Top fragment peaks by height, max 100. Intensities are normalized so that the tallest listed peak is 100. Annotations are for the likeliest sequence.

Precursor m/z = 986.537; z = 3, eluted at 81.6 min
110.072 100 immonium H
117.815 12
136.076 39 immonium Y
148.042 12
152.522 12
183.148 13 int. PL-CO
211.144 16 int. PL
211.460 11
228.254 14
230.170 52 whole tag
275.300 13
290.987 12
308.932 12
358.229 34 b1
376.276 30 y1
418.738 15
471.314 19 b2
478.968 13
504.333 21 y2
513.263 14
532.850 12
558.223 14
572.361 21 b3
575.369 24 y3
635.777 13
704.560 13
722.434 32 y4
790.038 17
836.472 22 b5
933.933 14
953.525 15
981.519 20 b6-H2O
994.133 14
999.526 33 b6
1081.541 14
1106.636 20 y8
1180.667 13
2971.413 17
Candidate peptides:
  [+229.1629]-QLTYTYPLVYDHQLDGVFAQK[+229.1629]	confident, 99%
Theoretical neutral mass: 2956.5740 Da | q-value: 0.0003 | Protein match: Deoxyribonuclease-2-alpha (DNASE2, G1TGM9) | Protein's organism: Oryctolagus cuniculus

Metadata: The sample originates from Oryctolagus cuniculus. Experimental condition: strain: New Zealand White; material: left ventricular myocardium; tmt channels: daunorubicin-treated and saline control, 3 animals each. The digestion used trypsin. Precursors were fragmented using HCD; instrument: Q Exactive.